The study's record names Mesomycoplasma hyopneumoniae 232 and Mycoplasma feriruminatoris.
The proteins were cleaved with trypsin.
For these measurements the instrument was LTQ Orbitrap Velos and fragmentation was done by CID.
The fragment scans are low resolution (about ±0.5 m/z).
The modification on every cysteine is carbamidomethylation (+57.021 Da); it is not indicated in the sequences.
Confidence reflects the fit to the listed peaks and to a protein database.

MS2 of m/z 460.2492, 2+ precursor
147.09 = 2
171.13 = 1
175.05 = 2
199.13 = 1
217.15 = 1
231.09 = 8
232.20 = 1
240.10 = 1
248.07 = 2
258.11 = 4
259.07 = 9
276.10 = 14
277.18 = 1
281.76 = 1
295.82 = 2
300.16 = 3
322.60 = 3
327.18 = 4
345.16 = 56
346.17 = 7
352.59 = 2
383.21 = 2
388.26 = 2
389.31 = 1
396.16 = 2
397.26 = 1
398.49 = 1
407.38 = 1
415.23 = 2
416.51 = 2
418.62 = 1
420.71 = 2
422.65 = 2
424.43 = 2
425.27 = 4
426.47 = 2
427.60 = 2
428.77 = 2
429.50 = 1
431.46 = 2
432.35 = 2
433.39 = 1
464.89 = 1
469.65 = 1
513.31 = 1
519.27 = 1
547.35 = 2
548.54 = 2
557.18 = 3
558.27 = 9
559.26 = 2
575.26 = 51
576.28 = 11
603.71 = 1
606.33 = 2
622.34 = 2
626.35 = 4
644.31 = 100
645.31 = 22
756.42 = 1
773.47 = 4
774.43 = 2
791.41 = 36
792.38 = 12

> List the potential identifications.
KFPSDPTK
How sure: confident

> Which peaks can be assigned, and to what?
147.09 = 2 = y1
171.13 = 1 = unassigned
175.05 = 2 = unassigned
199.13 = 1 = unassigned
217.15 = 1 = unassigned
231.09 = 8 = y2-NH3 or y4++
232.20 = 1 = unassigned
240.10 = 1 = unassigned
248.07 = 2 = unassigned
258.11 = 4 = b2-H2O
259.07 = 9 = b2-NH3
276.10 = 14 = b2
277.18 = 1 = unassigned
281.76 = 1 = unassigned
295.82 = 2 = unassigned
300.16 = 3 = unassigned
322.60 = 3 = y6++
327.18 = 4 = y3-H2O
345.16 = 56 = y3
346.17 = 7 = unassigned
352.59 = 2 = unassigned
383.21 = 2 = unassigned
388.26 = 2 = unassigned
389.31 = 1 = unassigned
396.16 = 2 = y7++
397.26 = 1 = unassigned
398.49 = 1 = unassigned
407.38 = 1 = unassigned
415.23 = 2 = unassigned
416.51 = 2 = unassigned
418.62 = 1 = unassigned
420.71 = 2 = unassigned
422.65 = 2 = unassigned
424.43 = 2 = unassigned
425.27 = 4 = unassigned
426.47 = 2 = unassigned
427.60 = 2 = unassigned
428.77 = 2 = unassigned
429.50 = 1 = unassigned
431.46 = 2 = unassigned
432.35 = 2 = unassigned
433.39 = 1 = unassigned
464.89 = 1 = unassigned
469.65 = 1 = unassigned
513.31 = 1 = unassigned
519.27 = 1 = unassigned
547.35 = 2 = unassigned
548.54 = 2 = unassigned
557.18 = 3 = b5-H2O
558.27 = 9 = b5-NH3
559.26 = 2 = b5-NH3 iso1
575.26 = 51 = b5
576.28 = 11 = b5 iso1
603.71 = 1 = unassigned
606.33 = 2 = unassigned
622.34 = 2 = unassigned
626.35 = 4 = y6-H2O
644.31 = 100 = y6
645.31 = 22 = y6 iso1
756.42 = 1 = unassigned
773.47 = 4 = unassigned
774.43 = 2 = unassigned
791.41 = 36 = y7
792.38 = 12 = y7 iso1